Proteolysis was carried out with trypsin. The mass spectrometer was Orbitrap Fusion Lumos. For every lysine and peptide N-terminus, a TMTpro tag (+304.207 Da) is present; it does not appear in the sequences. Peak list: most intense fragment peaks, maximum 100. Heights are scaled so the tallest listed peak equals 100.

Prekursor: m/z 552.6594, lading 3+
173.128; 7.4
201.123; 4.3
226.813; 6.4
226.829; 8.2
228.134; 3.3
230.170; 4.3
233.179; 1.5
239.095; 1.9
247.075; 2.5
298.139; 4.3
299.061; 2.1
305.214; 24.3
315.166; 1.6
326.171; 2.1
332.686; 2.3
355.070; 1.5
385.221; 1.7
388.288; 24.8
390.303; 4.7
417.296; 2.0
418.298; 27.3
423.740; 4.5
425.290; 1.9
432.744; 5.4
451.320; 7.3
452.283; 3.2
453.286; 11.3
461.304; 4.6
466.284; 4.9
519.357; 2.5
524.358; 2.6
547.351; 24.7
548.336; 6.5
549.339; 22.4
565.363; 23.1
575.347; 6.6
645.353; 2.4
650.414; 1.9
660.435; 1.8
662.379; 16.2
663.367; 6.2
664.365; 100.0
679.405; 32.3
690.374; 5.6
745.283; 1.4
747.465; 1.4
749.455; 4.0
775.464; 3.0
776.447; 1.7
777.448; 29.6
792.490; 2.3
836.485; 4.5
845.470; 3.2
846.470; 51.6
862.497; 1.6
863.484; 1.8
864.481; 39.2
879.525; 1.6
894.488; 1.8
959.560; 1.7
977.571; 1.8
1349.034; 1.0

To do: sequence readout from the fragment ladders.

For precursor m/z 552.6594 and charge 3+: neutral mass 1654.956 Da.

Series: y; read from: C-terminus; start: water plus a proton (19.018):
y2 565.363: +546.345 = a gap that may be K(+304.21) + N (this step gives no order)
y3 679.405: +114.042 = N
y4 792.490: +113.085 = L/I
y5 879.525: +87.035 = S
Subtracting the last y ion from MH+: 776.44 = residues not identified by this step

Starting from a proton (1.007), the b series reads from the N-terminus:
b1 418.298: +417.291 = L/I with the terminal +304.21
b2 549.339: +131.041 = M
b3 664.365: +115.026 = D
b4 777.448: +113.083 = L/I
b5 864.481: +87.033 = S
b6 977.571: +113.090 = L/I
From the last b ion to the whole peptide (MH+ - H2O): 660.38 = residues not identified by this step

So far the sequence reads LMDLSLN[gap 546.345], with masses in place of the unread parts. L is written for L/I.

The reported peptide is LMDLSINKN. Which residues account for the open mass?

546.345: K(+304.21)N, 546.345 by calculation
Total: 1654.957 Da calculated, 1654.956 Da from the precursor.

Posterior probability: 99%
Marked peaks: 565.36 -> y(2) | 679.41 -> y(3) | 792.49 -> y(4) | 879.53 -> y(5) | 418.30 -> b(1) | 549.34 -> b(2) | 664.37 -> b(3) | 777.45 -> b(4) | 864.48 -> b(5) | 977.57 -> b(6) | 547.35 -> y(2)-H2O | 548.34 -> y(2)-NH3 | 662.38 -> y(3)-NH3 | 775.46 -> y(4)-NH3 | 862.50 -> y(5)-NH3 | 846.47 -> b(5)-H2O | 959.56 -> b(6)-H2O | 390.30 -> a(1) | 749.46 -> a(4) | 836.49 -> a(5) | 173.13 -> internal-LS-CO | 201.12 -> internal-LS | 228.13 -> internal-IN | 247.08 -> internal-MD | 315.17 -> internal-SIN | 660.44 -> internal-INK | 747.47 -> internal-SINK | 305.21 -> whole tag